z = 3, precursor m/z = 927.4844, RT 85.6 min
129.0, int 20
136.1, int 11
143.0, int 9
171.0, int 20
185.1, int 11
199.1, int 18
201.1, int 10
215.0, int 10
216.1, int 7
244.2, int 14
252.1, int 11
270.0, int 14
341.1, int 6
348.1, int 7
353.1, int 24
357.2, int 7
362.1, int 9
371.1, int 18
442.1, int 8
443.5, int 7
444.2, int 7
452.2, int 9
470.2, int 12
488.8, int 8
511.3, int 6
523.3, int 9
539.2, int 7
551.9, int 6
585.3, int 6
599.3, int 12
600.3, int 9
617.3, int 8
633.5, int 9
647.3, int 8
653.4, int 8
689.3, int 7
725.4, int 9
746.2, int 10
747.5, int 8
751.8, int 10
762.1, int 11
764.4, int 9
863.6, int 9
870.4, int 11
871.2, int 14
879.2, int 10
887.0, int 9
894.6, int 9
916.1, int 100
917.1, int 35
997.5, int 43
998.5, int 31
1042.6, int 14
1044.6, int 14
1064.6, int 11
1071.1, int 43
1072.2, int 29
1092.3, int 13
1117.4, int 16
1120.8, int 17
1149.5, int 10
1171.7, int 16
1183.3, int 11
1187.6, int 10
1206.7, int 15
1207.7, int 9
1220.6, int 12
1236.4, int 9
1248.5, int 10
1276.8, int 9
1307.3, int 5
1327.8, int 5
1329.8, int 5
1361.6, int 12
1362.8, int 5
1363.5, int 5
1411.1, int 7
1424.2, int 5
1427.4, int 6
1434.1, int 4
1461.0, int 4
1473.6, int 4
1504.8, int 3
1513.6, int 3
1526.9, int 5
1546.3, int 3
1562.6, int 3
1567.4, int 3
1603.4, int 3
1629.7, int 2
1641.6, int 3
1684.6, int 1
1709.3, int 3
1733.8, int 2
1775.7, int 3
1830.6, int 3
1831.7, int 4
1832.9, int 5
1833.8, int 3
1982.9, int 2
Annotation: y3 +NTK 362.1 | y6 +LAA 617.3 | y7 +E 746.2 | y10 +KAV 1044.6 | y13 +STE 1361.6 | y15+++ +AV 511.3 | y17 +SD 1733.8 | y18++ +P 916.1 | y19++ +Y 997.5 | y20++ +F 1071.1 | y21++ +V 1120.8 | y21+++ 747.5 | y23++ +AT 1206.7 | b2 +AV 171.0 | b4++ +PT 185.1 | y1-H2O 129.0 | y6-H2O 599.3 | a2 143.0 | a4 341.1 | imm. Y 136.1 | y13 M+1 1362.8
Likeliest peptide: AVPTATVFYPSDAVSTEKAVELAANTK - 95%
Modified residues: none; Molecular formula: C124H198N30O42; Calculated mass: 2779.4280 Da; Explained intensity: 35%; Bonds covered: 13 of 26; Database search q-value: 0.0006; Measured neutral mass: 2779.431 Da

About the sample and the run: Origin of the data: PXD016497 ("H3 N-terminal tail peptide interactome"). The sample is from Xenopus laevis. Sample conditions: material: egg extract; extract: biotinylated H3.3 N-terminal tail peptide pull-down, streptavidin beads. The protease here was trypsin. The spectra come from Orbitrap Fusion, and fragmentation was by HCD. Fragment tolerance: 0.5 m/z.